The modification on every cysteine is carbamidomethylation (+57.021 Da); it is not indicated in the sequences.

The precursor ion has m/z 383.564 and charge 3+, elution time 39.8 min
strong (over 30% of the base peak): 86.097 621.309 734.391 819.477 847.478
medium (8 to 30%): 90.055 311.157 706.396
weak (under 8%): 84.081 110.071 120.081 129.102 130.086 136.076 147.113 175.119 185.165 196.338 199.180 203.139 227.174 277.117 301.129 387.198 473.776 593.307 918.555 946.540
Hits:
  TERPHLIVLA, 0.99
PTMs: none; Chemical formula: C52H89N15O14; Calculated mass: 1147.6713 Da; Share of listed intensity explained: 94%; Backbone bonds with an ion: 6 of 9; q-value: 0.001; Source protein: Phosphoribosylglycinamide formyltransferase (SMACR_01524, A0A8S8ZE10); Position in protein: 104-113; Organism: Sordaria macrospora; Neutral mass: 1147.670 Da; Residues the ladder does not order: T1-R3, P4-H5
Peak assignments: 90.055 is y1 | 203.139 is y2 | 387.198 is b3 | 621.309 is b5 | 311.157 is b5++ | 734.391 is b6 | 847.478 is b7 | 946.540 is b8 | 473.776 is b8++ | 706.396 is a6 | 819.477 is a7 | 918.555 is a8 | 199.180 is internal-LI-CO | 227.174 is internal-LI | 86.097 is immonium L/I | 110.071 is immonium H

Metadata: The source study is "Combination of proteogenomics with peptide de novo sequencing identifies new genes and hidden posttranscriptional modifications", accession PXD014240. The analysed material came from Sordaria macrospora. Sample details: strain: R19027 (wild type); genotype: wild type; genome: PRJNA391581; material: mycelium; time: 7 days; medium: BMM liquid medium; method: trypsin digestion, pH 8. Protease: trypsin.